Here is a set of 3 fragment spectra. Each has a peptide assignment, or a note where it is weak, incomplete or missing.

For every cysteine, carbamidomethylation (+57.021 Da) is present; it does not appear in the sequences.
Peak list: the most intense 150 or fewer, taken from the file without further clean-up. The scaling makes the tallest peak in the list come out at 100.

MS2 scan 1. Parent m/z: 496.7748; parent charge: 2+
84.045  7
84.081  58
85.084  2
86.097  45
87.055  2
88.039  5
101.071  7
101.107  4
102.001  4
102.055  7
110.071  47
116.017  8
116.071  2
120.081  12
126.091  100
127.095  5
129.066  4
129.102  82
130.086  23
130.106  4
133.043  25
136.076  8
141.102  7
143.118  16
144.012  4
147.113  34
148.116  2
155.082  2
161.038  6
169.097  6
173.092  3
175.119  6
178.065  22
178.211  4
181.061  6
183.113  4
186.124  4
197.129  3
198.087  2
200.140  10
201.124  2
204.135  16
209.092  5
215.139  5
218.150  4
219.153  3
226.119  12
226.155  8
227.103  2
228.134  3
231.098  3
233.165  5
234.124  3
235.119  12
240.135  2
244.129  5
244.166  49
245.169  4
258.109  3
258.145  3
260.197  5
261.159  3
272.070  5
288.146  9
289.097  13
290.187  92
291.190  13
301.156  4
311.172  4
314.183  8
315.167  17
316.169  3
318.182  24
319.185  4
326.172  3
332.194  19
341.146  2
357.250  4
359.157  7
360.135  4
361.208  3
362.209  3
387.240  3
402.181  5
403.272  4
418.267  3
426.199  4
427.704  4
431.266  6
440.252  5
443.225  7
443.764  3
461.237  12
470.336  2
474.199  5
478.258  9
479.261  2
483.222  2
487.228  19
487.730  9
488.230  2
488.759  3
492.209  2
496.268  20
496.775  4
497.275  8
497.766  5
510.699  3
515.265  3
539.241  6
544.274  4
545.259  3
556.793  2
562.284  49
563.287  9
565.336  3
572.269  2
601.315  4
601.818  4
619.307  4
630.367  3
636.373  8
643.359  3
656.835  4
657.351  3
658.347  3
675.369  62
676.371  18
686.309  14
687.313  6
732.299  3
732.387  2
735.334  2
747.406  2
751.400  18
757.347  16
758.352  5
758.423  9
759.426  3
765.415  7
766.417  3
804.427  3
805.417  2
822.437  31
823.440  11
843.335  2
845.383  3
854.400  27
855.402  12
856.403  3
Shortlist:
1. [Acetyl]-KFITEQGK	0.99
Marked peaks: 84.045 (Imm-E-H2O); 84.081 (Imm-K-NH3); 85.084 (Imm-K-NH3 13C); 86.097 (Imm-L/I); 101.071 (Imm-Q); 101.107 (Imm-K); 102.055 (Imm-E); 120.081 (Imm-F); 129.102 (y1-H2O); 130.086 (y1-NH3); 130.106 (y1-H2O 13C); 143.118 (a1); 147.113 (y1); 148.116 (y1 13C); 186.124 (y2-H2O); 204.135 (y2); 258.145 (b4-NH3²⁺); 290.187 (a2); 291.190 (a2 13C); 301.156 (b2-NH3); 314.183 (y3-H2O); 315.167 (y3-NH3); 316.169 (y3-NH3 13C); 318.182 (b2); 319.185 (b2 13C); 332.194 (y3); 341.146 (internal-TEQ-H2O); 359.157 (internal-TEQ); 362.209 (internal-FIT); 403.272 (a3); 431.266 (b3); 443.225 (y4-H2O); 461.237 (y4); 496.775 (p²⁺); 544.274 (y5-H2O); 545.259 (y5-NH3); 562.284 (y5); 563.287 (y5 13C); 658.347 (y6-NH3); 675.369 (y6); 676.371 (y6 13C); 804.427 (y7-H2O); 805.417 (y7-NH3); 822.437 (y7); 823.440 (y7 13C)

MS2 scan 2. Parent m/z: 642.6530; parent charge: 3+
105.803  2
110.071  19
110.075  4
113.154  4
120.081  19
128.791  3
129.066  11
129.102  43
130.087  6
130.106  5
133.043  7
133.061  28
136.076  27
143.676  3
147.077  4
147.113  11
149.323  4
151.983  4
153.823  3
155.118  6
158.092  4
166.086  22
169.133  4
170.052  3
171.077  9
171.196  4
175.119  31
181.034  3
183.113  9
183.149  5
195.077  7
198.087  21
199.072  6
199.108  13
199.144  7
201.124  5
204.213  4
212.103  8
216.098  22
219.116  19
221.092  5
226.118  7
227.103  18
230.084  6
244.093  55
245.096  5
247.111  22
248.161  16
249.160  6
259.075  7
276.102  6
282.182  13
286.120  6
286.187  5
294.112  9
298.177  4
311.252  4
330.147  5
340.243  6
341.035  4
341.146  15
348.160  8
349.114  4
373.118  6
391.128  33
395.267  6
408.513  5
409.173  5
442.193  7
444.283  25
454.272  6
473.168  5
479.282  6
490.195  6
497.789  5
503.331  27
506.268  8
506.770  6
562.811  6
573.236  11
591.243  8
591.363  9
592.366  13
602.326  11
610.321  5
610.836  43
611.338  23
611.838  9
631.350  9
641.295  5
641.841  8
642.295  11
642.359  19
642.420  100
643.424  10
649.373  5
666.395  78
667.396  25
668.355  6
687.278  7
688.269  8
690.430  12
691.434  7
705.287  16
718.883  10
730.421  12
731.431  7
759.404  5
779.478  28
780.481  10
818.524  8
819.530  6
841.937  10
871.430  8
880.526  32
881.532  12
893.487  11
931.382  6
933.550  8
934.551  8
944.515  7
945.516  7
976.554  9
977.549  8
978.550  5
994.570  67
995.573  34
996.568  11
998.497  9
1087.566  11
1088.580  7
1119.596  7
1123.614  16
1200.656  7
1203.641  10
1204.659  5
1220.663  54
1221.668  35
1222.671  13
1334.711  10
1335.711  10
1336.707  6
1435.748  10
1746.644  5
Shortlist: no peptide assigned

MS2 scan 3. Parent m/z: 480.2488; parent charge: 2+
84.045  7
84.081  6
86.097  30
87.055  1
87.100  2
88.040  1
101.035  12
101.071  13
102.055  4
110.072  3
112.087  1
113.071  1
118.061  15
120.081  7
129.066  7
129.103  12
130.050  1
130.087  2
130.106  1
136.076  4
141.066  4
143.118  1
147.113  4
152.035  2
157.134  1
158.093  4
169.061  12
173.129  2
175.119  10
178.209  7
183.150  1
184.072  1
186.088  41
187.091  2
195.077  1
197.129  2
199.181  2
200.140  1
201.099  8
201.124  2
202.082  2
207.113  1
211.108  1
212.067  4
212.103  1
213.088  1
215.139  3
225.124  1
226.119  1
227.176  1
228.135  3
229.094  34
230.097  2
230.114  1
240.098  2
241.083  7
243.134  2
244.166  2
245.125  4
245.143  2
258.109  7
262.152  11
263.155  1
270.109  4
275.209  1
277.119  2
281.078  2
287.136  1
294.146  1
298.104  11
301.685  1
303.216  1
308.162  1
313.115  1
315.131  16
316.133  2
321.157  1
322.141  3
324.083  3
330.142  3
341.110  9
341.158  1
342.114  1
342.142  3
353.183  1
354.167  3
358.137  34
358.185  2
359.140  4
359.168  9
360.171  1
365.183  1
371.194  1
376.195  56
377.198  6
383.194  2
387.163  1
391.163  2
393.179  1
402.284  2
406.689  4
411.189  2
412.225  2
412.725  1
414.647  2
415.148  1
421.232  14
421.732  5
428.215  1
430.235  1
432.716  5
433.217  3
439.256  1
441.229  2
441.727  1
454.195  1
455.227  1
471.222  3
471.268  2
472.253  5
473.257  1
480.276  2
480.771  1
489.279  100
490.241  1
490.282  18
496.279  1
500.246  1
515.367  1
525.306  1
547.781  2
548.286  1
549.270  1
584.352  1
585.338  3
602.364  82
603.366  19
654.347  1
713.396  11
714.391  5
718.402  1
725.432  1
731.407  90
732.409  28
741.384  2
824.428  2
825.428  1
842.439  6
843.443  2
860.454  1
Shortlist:
1. [Acetyl]-GQ[Deamidated]ELINSR	0.90
Marked peaks: 84.045 (Imm-E-H2O); 86.097 (Imm-L/I); 87.055 (Imm-N); 87.100 (Imm-L/I 13C); 102.055 (Imm-E); 112.087 (Imm-R-NH3); 158.093 (y1-NH3); 175.119 (y1); 184.072 (internal-NS-H2O); 199.181 (internal-LI-CO); 200.140 (internal-IN-CO); 202.082 (internal-NS); 215.139 (internal-EL-CO); 225.124 (internal-EL-H2O); 227.176 (internal-LI); 228.135 (internal-IN); 243.134 (internal-EL); 245.125 (y2-NH3); 245.143 (y4²⁺); 262.152 (y2); 263.155 (y2 13C); 301.685 (y5²⁺); 358.185 (y3-H2O); 359.168 (y3-NH3); 360.171 (y3-NH3 13C); 376.195 (y3); 377.198 (y3 13C); 471.268 (y4-H2O); 472.253 (y4-NH3); 473.257 (y4-NH3 13C); 489.279 (y4); 490.282 (y4 13C); 584.352 (y5-H2O); 585.338 (y5-NH3); 602.364 (y5); 603.366 (y5 13C); 713.396 (y6-H2O); 714.391 (y6-H2O 13C); 731.407 (y6); 732.409 (y6 13C); 842.439 (y7-H2O); 843.443 (y7-H2O 13C); 860.454 (y7)

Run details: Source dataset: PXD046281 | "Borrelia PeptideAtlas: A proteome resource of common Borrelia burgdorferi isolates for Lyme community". The sample is from Borreliella burgdorferi. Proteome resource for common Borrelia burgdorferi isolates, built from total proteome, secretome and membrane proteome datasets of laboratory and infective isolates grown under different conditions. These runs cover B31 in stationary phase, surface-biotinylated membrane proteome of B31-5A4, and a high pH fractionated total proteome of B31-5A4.